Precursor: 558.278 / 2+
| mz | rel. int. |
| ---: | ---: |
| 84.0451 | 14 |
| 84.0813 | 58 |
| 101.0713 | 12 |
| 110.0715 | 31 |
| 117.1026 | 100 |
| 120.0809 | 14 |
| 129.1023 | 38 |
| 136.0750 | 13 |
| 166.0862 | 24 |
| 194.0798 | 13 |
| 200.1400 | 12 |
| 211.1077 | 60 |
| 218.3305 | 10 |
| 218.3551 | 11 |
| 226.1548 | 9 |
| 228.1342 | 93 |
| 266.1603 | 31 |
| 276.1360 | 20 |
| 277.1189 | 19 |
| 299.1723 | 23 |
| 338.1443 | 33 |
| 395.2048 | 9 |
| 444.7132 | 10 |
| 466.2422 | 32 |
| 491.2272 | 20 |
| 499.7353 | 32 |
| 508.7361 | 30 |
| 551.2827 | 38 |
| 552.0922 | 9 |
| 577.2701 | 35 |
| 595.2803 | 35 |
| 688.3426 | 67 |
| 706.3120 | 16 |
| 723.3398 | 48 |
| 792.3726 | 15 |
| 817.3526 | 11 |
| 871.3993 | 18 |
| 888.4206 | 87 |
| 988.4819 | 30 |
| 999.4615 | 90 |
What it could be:
1. VQAEHKEQF	0.99
Modifications: none; Theoretical neutral mass: 1114.5407 Da; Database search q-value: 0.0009; Measured neutral mass: 1114.541 Da
Assignments:
84.0451 → imm E-H2O
84.0813 → imm K-NH3
101.0713 → imm Q
110.0715 → imm H
120.0809 → imm F
166.0862 → y1
200.1400 → a2
211.1077 → b2-NH3
228.1342 → b2
266.1603 → int HK
276.1360 → y2-H2O
277.1189 → y2-NH3
299.1723 → b3
338.1443 → int AEH
395.2048 → int EHK
444.7132 → y7²⁺
466.2422 → int AEHK
499.7353 → y8-H2O²⁺
551.2827 → y4
688.3426 → y5
871.3993 → y7-NH3
888.4206 → y7
999.4615 → y8-NH3

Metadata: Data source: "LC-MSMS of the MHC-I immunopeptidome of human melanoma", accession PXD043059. Sample species: Homo sapiens. Experimental condition: extract: MHC class I immunoprecipitated peptides. These peptides were analyzed without prior protease digestion. Mass spectrometer: orbitrap.